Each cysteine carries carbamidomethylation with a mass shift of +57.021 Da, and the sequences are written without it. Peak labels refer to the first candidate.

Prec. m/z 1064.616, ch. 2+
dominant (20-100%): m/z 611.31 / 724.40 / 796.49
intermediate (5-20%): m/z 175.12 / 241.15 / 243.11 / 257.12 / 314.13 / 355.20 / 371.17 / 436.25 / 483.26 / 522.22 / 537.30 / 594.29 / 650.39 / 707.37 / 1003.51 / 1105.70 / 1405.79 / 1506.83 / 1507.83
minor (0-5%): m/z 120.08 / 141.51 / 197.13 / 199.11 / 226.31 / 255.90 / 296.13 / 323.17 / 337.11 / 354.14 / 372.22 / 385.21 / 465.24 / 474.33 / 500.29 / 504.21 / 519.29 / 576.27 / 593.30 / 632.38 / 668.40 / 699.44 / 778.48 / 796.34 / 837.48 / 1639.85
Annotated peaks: 474.33: y4 | 699.44: y6 +PQ | 796.49: y7 +P | 1105.70: y10 +PLV | 241.15: b2 +[Formyl]-LV | 355.20: b3 +N | 483.26: b4 +Q | 611.31: b5 +Q | 724.40: b6 +L | 837.48: b7 +L | 778.48: y7-H2O | 465.24: b4-H2O | 593.30: b5-H2O | 594.29: b5-NH3 | 707.37: b6-NH3 | 197.13: internal VP | 243.11: internal NQ | 257.12: internal QQ | 323.17: internal PPQ | 371.17: internal NQQ | 436.25: internal PPQL | 537.30: internal PPQLT | 632.38: internal PLVPPQ | 650.39: internal PPQLTI
Top hit: [Formyl]-LVNQQLLADPLVPPQLTIK
Probability correct: 0.85
Could also be: something else 0.15
Chemical formula: C98H166N24O28
Bonds covered: 10 of 18
Taxon: Homo sapiens
Stretches of unproven order: L1-V2, A8-D9, P10-V12, P14-Q15, L16-K19

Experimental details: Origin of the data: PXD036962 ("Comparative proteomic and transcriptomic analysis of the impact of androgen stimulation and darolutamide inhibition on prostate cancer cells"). Sample species: Homo sapiens. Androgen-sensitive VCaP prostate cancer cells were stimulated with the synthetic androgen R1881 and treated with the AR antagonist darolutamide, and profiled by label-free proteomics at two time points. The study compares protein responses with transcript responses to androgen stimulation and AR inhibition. The sample: strain: VCaP; material: prostate cancer cell line. Protein digestion was performed with trypsin. Fragment spectra were generated by HCD and measured on Q Exactive Plus.